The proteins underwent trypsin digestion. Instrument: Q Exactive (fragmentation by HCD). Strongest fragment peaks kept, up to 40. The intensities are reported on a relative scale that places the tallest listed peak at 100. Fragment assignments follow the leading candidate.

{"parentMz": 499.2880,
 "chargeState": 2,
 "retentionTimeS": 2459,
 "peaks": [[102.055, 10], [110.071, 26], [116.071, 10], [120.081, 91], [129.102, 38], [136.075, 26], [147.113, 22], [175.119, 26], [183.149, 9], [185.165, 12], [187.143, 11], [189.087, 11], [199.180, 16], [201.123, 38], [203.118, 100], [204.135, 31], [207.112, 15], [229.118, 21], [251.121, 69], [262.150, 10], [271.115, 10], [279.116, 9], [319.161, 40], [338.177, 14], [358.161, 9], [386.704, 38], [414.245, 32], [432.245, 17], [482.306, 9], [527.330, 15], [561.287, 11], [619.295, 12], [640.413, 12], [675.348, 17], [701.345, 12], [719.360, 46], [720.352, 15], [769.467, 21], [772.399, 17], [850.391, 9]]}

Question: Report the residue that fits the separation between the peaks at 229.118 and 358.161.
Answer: A difference of 129.043 is observed; it matches glutamate (E), residue mass 129.043.

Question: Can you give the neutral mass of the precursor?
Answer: In daltons, 996.561, from (m/z − 1.00728) × 2.

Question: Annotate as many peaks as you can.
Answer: 201.123: a2 | 414.245: y4 | 175.119: y1 | 769.467: y7 | 229.118: b2 | 527.330: y5 | 640.413: y6 | 102.055: immonium E | 358.161: b3

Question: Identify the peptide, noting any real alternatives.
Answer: VEEIIPAAR 99%

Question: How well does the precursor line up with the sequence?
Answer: Theoretical m/z 499.2875; mass error +1.1 ppm.

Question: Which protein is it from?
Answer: Ubiquitin carboxyl-terminal hydrolase 24 (Usp24, B1AY13), residues 1305 to 1313.

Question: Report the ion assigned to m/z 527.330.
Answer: The annotation at m/z 527.330 is y5, which stands for the last 5 residues (IPAAR), charge 1+.

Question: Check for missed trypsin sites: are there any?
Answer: The peptide contains none.